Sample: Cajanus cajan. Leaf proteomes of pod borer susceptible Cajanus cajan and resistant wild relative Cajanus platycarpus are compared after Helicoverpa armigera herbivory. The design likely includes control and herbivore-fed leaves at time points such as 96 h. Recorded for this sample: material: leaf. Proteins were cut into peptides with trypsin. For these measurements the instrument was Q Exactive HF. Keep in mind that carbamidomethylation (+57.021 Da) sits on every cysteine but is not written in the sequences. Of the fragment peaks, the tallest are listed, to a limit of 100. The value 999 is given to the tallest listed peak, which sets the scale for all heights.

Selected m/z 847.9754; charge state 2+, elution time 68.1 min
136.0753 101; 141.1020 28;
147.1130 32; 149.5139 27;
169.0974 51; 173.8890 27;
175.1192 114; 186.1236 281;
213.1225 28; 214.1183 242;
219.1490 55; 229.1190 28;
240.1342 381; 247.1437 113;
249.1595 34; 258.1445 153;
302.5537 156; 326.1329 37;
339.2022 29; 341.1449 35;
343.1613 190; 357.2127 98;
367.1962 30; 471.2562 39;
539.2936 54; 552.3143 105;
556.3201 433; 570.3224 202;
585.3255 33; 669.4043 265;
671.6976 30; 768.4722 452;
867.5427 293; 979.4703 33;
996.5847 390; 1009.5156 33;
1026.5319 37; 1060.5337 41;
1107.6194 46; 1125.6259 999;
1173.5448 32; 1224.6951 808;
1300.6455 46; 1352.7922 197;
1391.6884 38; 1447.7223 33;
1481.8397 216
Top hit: no confident match